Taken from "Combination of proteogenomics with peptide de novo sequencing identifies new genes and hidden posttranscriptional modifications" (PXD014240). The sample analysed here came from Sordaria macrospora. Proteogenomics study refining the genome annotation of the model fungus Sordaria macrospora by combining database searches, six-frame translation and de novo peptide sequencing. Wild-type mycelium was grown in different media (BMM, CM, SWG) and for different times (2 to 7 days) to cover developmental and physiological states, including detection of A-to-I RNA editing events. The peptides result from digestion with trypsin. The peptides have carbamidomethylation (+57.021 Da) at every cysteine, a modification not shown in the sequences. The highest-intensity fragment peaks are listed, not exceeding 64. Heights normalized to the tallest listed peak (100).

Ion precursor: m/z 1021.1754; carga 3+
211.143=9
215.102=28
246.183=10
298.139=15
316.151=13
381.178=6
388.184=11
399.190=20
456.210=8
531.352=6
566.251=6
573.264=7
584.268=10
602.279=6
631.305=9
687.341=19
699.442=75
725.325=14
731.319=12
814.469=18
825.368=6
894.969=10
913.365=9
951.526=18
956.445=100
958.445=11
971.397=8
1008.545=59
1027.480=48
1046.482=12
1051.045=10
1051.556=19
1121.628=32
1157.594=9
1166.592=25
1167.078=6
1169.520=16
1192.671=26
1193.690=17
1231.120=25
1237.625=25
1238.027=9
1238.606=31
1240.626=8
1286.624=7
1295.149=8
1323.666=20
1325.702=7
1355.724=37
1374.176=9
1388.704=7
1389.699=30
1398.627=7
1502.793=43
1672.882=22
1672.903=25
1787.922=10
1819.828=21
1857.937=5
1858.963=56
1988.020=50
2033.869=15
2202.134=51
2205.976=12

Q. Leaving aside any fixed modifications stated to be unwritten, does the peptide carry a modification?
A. Yes, it has deamidation on N13.

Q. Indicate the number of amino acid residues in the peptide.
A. The peptide has 29 residues.

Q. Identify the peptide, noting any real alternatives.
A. DVTTGQEETLEAN(+0.98)GLFYAIGHDPATALVK (prob. 0.98)

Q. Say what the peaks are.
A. 246.183 y2 | 531.352 y5 | 699.442 y7 | 814.469 y8 | 951.526 y9 | 1008.545 y10 | 1121.628 y11 | 1192.671 y12 | 1355.724 y13 | 1502.793 y14 | 1672.903 y16 | 1787.922 y17 | 1858.963 y18 | 1988.020 y19 | 1051.045 y20++ | 2202.134 y21 | 215.102 b2 | 316.151 b3 | 602.279 b6 | 731.319 b7 | 1157.594 y22-NH3++ | 298.139 b3-H2O | 399.190 b4-H2O | 456.210 b5-H2O | 584.268 b6-H2O | 388.184 int(TTGQ) | 1051.556 y20++ isotope